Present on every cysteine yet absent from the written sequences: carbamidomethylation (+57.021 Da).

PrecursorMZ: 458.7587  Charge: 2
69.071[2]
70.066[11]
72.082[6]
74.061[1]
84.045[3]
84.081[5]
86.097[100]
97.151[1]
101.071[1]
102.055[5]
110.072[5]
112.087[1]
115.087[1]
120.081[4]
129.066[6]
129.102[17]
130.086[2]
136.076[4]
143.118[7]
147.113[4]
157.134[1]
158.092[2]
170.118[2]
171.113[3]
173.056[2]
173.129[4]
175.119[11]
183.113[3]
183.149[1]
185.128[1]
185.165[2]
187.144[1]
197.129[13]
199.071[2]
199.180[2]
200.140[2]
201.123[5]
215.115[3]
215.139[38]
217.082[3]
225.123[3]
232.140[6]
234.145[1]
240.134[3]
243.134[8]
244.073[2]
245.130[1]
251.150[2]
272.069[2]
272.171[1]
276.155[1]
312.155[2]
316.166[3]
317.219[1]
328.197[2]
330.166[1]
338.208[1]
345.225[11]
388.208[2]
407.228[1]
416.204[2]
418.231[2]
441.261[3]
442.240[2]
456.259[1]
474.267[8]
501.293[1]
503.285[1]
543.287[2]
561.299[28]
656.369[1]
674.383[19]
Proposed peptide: EILSELGR (confident, 99%)
Mods: none
Chemical formula: C39H69N11O14
Theoretical neutral mass: 915.5025 Da
Mass error: +0.3 ppm
Explained intensity: 69%
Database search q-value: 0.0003
Source protein: Stalled ribosome sensor GCN1 (Gcn1, E9PVA8)
Residues: 28-35
Neutral mass: 915.503 Da
Order taken from the database: E1-I2
Annotation:
- y1, 175.119
- y2, 232.140
- y3, 345.225
- y4, 474.267
- y5, 561.299
- y6, 674.383
- b2, 243.134
- y1-17, 158.092
- y2-17, 215.115
- y3-17, 328.197
- y4-18, 456.259
- y5-18, 543.287
- y6-18, 656.369
- b2-18, 225.123
- b3-18, 338.208
- a1, 102.055
- a2, 215.139
- int. LG-28, 143.118
- int. LG, 171.113
- int. LS-28, 173.129
- int. LS-18, 183.113
- int. SE-18, 199.071
- int. LS, 201.123
- int. SE, 217.082
- int. LSE-18, 312.155
- int. LSE, 330.166
- imm(E-18), 84.045
- imm(L/I), 86.097
- imm(R-17), 112.087

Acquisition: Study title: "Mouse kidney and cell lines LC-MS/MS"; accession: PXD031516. Species of origin: Mus musculus. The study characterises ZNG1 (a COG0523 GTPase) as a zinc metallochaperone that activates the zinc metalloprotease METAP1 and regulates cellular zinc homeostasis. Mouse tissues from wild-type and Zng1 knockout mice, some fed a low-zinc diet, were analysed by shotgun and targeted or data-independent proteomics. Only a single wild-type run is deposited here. The sample: genotype: wild type. enzyme=trypsin. The technique used to fragment the peptides was HCD.